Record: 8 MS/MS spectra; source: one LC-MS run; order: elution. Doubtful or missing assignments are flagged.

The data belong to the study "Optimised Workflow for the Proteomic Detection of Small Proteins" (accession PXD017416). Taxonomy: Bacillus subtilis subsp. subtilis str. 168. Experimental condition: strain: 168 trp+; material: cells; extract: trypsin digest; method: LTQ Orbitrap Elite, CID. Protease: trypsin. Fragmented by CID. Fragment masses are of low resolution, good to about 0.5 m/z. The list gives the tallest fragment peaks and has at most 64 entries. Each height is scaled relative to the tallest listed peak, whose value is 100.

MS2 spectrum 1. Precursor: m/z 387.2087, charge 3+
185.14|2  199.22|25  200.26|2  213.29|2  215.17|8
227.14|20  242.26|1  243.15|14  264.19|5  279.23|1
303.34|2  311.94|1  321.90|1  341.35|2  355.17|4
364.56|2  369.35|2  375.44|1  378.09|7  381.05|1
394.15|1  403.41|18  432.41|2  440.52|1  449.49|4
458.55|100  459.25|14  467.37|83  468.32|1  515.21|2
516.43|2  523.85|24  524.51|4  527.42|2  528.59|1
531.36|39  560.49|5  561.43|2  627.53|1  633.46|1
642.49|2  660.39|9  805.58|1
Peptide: LLQYDSVHGK
Probability correct: 0.99
Modifications: none
Protein's organism: Bacillus subtilis
Measured neutral mass: 1158.604 Da
Specificity: one end was not made by the enzyme
Fragment ions: y8-H2O++ or y8-NH3++ 458.55, y8++ 467.37, a2+ 199.22, y9++ 523.85, b2+ 227.14, y7++ 403.41, y5++ 264.19, b3+ 355.17, y6+ 642.49

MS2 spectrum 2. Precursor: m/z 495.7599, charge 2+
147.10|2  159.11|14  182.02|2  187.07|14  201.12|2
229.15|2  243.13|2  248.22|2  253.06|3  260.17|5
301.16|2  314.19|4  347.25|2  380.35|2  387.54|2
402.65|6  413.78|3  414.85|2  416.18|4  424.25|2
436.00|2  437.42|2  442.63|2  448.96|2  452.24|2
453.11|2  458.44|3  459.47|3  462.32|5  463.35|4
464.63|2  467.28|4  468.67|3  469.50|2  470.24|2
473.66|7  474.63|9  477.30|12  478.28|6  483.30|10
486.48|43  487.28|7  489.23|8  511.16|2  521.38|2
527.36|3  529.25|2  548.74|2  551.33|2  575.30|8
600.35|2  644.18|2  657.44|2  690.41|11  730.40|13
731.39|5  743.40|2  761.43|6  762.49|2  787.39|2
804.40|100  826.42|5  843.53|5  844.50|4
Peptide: SVNDLDVTK
Probability correct: 0.99
Modifications: none
Protein's organism: Bacillus subtilis
Measured neutral mass: 989.505 Da
Specificity: one end was not made by the enzyme
Fragment ions: y7+ 804.40, precursor-H2O++ 486.48, b2+ 187.07, a2+ 159.11, y6+ 690.41, y5+ 575.30, y4+ 462.32, b8-H2O+ 826.42, b4+ 416.18, y1+ 147.10, b5+ 529.25, y7-NH3+ 787.39, y8++ 452.24, y3+ 347.25, b7+ 743.40

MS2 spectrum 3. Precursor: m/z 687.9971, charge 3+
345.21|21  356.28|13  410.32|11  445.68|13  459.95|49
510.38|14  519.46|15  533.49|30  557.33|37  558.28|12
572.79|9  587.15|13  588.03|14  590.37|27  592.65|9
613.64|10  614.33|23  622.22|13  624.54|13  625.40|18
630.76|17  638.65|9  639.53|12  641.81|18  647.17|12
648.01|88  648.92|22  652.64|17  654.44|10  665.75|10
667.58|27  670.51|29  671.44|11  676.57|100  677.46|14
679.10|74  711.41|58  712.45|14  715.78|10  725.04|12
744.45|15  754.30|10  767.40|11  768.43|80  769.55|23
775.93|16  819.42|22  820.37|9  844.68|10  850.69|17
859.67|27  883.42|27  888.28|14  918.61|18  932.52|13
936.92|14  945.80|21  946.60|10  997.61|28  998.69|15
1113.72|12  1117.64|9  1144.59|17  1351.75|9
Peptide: TADSHLGHVFNDGPGPN(deam)GLR
Probability correct: 0.95
Modifications: deamidation on N17
Protein's organism: Bacillus subtilis
Measured neutral mass: 2060.969 Da
Fragment ions: b13++ 676.57, b12++ 648.01, y8+ 768.43, y7+ 711.41, b9++ 459.95, y5+ 557.33, b10++ 533.49, y10+ 997.61, b17++ 859.67, b11++ 590.37, y9+ 883.42, y6+ 614.33, y8+ isotope 769.55, b8+ 819.42, y18++ 945.80, y3+ 345.21, b9+ 918.61, b6+ 625.40, y11+ 1144.59, y15++ 775.93, y10+ isotope 998.69, b15-H2O++ 744.45, y7+ isotope 712.45, y17++ or b18++ 888.28, y7++ or b10+++ 356.28, b14++ 725.04, y5+ isotope 558.28, b8++ 410.32, y16++ 844.68, y11++ 572.79, b13+ 1351.75, b8+ isotope 820.37, y17+++ or b18+++ 592.65

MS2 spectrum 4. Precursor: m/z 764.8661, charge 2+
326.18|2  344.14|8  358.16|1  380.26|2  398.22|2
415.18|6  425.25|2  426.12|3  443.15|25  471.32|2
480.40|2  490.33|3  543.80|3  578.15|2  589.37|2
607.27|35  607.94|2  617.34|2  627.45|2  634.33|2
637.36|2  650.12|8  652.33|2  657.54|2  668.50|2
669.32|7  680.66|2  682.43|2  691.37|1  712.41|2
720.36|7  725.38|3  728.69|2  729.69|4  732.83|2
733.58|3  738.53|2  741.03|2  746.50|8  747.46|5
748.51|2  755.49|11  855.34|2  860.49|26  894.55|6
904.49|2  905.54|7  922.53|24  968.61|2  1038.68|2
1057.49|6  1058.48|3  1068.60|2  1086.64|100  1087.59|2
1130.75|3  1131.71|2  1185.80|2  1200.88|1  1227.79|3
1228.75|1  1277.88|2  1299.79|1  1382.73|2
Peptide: (cam)-GDNVPEPGVPESFK
Probability correct: 0.30
Alternative assignments: GD(cam)NVPEPGVPESFK (0.05)
Same sequence; the site is what is uncertain.
Measured neutral mass: 1527.718 Da
Fragment ions for the leading candidate: y10+ 1086.64, y5+ 607.27, y8+ 860.49, b4+ 443.15, b9+ 922.53, precursor-H2O++ 755.49, y7-NH3+ 746.50, b3+ 344.14, b6+ 669.32, b9-NH3+ 905.54, a4+ 415.18, a9+ 894.55, y7-NH3+ isotope 747.46, y10++ 543.80, b4-NH3+ 426.12, b4-H2O+ 425.25, y10+ isotope 1087.59, y11+ 1185.80, b13+ 1382.73, b9-H2O+ 904.49, y10-H2O+ 1068.60

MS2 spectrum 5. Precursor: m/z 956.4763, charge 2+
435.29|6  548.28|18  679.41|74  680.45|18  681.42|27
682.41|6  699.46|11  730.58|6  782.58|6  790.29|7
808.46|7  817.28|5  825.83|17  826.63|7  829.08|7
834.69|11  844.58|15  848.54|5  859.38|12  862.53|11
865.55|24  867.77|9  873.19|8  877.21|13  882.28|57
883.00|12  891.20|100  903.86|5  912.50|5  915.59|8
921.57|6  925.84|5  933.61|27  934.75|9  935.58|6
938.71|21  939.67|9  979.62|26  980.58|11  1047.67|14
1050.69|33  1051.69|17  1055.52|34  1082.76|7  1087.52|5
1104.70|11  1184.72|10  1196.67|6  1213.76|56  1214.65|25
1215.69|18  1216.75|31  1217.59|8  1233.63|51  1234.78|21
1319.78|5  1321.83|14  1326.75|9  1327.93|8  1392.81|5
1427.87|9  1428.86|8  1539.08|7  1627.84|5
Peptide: GVQAETIYANGEPAHEIL
Probability correct: 0.99
Modifications: none
Protein's organism: Bacillus subtilis
Measured neutral mass: 1910.938 Da
Specificity: one end was not made by the enzyme
Fragment ions: b17++ 891.20, y6+ 679.41, y11+ 1213.76, b12+ 1233.63, y10+ 1050.69, b12-NH3+ 1216.75, b7-H2O+ 681.42, b9+ 933.61, y9+ 979.62, y11+ isotope 1214.65, y8+ 865.55, b12+ isotope 1234.78, y6+ isotope 680.45, y10+ isotope 1051.69, b8-H2O+ 844.58, b10+ 1047.67, y9+ isotope 980.58, b8+ 862.53, b16++ or a8+ 834.69, b11+ 1104.70, b7+ 699.46, y12+ 1326.75, y13+ 1427.87, b9+ isotope 934.75, b9-H2O+ 915.59, y13+ isotope 1428.86, y12+ isotope 1327.93, b12-NH3+ isotope 1217.59, y7+ 808.46, y11-NH3+ 1196.67, b11-NH3+ 1087.52, y8-NH3+ 848.54, y15+ 1627.84

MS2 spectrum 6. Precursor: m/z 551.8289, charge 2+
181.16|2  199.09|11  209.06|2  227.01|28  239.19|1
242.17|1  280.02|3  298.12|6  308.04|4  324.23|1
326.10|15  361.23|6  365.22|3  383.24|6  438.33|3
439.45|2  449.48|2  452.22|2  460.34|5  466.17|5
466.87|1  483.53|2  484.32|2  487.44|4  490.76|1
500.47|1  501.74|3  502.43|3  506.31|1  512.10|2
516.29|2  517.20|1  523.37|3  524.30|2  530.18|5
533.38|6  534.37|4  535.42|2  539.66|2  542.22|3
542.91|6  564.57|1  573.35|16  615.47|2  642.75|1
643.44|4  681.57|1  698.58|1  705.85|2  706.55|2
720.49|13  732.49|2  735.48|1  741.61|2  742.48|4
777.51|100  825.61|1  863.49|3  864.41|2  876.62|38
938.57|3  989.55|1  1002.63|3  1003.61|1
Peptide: (+26)-EAVGFLVTIK
Probability correct: 0.75
Measured neutral mass: 1101.643 Da
Fragment ions: y7+ 777.51, y8+ 876.62, b2+ 227.01, y5+ 573.35, b3+ 326.10, y6+ 720.49, a2+ 199.09, y3+ 361.23, a3+ 298.12, b4+ 383.24, precursor-H2O++ 542.91, y4+ 460.34, b5+ 530.18, b6+ 643.44, b7+ 742.48, b9-H2O+ 938.57, b4-H2O+ 365.22

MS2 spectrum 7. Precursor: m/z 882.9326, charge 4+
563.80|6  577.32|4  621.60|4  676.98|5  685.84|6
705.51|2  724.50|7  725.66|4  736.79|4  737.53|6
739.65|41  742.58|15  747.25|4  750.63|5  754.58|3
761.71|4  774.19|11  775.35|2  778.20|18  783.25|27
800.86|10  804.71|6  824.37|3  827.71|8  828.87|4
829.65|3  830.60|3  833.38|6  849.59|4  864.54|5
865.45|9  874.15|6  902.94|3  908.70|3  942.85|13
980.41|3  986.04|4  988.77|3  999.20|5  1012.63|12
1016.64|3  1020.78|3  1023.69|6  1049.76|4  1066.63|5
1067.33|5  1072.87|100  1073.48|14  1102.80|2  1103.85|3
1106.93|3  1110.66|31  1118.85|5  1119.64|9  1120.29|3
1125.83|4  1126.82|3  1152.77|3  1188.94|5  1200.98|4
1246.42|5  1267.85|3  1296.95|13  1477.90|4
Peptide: AELPYYSLTDYDTLTEVALEN(deam)GNIHSDDLKK
Probability correct: 0.90
Modifications: deamidation on N21
Protein's organism: Bacillus subtilis
Measured neutral mass: 3527.701 Da
Fragment ions: y28+++ 1072.87, y29+++ 1110.66, y14++ 778.20, y13++ 742.58, y17++ 942.85, y23++ 1296.95, b6+ 737.53, y18++ 999.20, y19++ 1049.76, y6+ 705.51

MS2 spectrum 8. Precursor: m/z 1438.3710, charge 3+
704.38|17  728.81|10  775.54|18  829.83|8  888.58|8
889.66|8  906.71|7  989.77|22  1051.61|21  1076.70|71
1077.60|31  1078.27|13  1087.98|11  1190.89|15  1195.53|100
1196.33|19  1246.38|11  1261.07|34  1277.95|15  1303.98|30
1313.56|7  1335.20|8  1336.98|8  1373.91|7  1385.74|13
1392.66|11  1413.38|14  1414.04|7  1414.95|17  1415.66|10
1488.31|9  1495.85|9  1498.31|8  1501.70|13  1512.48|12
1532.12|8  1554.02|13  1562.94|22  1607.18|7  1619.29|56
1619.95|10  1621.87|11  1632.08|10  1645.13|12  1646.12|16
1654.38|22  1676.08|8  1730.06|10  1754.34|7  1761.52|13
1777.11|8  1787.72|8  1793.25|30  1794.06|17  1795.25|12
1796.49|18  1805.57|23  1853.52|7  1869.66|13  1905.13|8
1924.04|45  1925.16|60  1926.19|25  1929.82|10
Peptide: TTDVTGIIHLPEGVEMVMPGDNTEMN(deam)VELISTIAIEEGTR
Probability correct: 0.30
Alternative assignments: TTDVTGIIHLPEGVEMVMPGDN(deam)TEMNVELISTIAIEEGTR (0.20)
Same sequence; the site is what is uncertain.
Measured neutral mass: 4312.091 Da
Fragment ions for the leading candidate: y22++ 1195.53, y10+ 1076.70, b18+ isotope 1925.16, b30++ 1619.29, b18+ 1924.04, y23++ 1261.07, y10+ isotope 1077.60, b34++ 1805.57, b15+ or b29++ 1562.94, y9+ 989.77, b10+ 1051.61, b34-H2O++ 1796.49, y7+ 775.54, y6+ 704.38, y13-NH3+ 1414.95, y15+ 1646.12, b12+ 1277.95, b29-H2O++ 1554.02, y30++ 1632.08, b16-H2O+ 1676.08, y8+ 888.58, y16+ 1777.11, y13-H2O+ 1414.04